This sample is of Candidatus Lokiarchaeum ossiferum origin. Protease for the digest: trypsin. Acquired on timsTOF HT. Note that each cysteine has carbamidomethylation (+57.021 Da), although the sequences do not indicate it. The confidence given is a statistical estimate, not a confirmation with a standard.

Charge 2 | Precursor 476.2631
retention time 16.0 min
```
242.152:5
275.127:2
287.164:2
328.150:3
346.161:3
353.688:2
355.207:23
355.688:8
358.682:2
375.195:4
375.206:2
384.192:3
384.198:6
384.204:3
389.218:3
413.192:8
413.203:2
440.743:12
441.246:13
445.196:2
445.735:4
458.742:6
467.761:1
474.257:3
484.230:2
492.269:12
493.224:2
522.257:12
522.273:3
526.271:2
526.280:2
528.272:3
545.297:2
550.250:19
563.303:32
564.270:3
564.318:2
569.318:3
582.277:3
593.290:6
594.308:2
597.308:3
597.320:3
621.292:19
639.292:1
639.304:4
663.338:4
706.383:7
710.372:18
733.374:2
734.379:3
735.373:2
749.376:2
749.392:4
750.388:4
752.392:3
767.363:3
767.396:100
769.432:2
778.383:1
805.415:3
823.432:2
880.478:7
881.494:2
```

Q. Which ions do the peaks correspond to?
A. 355.207 -> y3 +HAK; 492.269 -> y4 +H; 563.303 -> y5 +A; 710.372 -> y6 +F; 355.688 -> y6(2+); 767.396 -> y7 +G; 384.198 -> y7(2+); 880.478 -> y8 +L; 440.743 -> y8(2+); 242.152 -> b3 +ALG; 389.218 -> b4 +F; 597.320 -> b6 +AH; 734.379 -> b7 +H; 805.415 -> b8 +A; 474.257 -> y4-H2O; 358.682 -> b7-H2O(2+); 569.318 -> a6; 706.383 -> a7; 275.127 -> internal-HH; 346.161 -> internal-AHH; 413.192 -> internal-GFAH; 441.246 -> y8(2+) isotope

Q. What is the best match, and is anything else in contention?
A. ALGFAHHAK (0.99)

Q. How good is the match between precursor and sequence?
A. Since the calculated m/z is 476.2616, the error works out to +3.2 ppm.

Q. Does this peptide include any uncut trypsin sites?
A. Count: 0.

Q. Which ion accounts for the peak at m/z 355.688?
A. For m/z 355.688, the assignment is y6(2+): the last 6 residues (FAHHAK), charge 2+.